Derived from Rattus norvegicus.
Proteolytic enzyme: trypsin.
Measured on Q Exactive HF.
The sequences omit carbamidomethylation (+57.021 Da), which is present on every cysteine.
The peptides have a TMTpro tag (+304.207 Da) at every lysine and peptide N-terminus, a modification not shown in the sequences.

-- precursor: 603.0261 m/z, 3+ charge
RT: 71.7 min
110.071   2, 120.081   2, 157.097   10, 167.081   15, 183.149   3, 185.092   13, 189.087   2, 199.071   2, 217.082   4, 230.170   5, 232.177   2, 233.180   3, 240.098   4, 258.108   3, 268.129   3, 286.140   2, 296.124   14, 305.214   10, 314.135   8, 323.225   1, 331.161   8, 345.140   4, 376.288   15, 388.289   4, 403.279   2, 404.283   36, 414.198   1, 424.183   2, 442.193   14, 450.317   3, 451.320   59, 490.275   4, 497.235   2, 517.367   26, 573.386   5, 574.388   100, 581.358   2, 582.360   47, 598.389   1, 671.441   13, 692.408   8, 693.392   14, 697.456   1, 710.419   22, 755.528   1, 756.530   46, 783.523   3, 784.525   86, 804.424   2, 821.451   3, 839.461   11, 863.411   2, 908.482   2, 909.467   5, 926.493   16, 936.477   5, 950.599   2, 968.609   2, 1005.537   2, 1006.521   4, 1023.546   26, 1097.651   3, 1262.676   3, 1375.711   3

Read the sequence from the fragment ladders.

The precursor, m/z 603.0261 with charge state 3+, has neutral mass 1806.056 Da.

The y series is read from the C-terminus and starts from water plus a proton (19.018):
y1 451.320: +432.302 = K(+304.21)
y2 582.360: +131.040 = M
y3 710.419: +128.059 = Q
y4 839.461: +129.042 = E
y5 926.493: +87.032 = S
y6 1023.546: +97.053 = P
MH+ exceeds the last y ion by 783.52, corresponding to unidentified residues

b series from the N-terminal end, starting value H+ (1.007):
b1 404.283: +403.276 = V with the terminal +304.21
b2 517.367: +113.084 = L/I
b3 574.388: +57.021 = G
b4 671.441: +97.053 = P
b5 784.525: +113.084 = L/I
b7 968.609: +184.084 = a gap (could be P + S, in either order)
b8 1097.651: +129.042 = E
From the final b ion to the full peptide (MH+, water subtracted): 691.40 = unidentified residues

The matching peptide is VLGPLPSEQMK; 1806.057 Da is its calculated mass. The masses do not tell L from I, so that choice is not read from the ladders.

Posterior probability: 99%
Ions assigned:
int. PS-CO: 157.097
int. PS-H2O: 167.081
int. PS: 185.092
int. SE-CO: 189.087
int. SE-H2O: 199.071
int. SE: 217.082
int. EQ-H2O: 240.098
int. EQ: 258.108
int. PSE-H2O: 296.124
whole tag: 305.214
int. PSE: 314.135
int. SEQ: 345.140
a1: 376.288
b1: 404.283
int. PSEQ: 442.193
y1: 451.320
b2: 517.367
b3: 574.388
y2: 582.360
b4: 671.441
y3-H2O: 692.408
y3-NH3: 693.392
y3: 710.419
a5: 756.530
b5: 784.525
y4-H2O: 821.451
y4: 839.461
y5-H2O: 908.482
y5-NH3: 909.467
y5: 926.493
b7-H2O: 950.599
b7: 968.609
y6-H2O: 1005.537
y6-NH3: 1006.521
y6: 1023.546
b8: 1097.651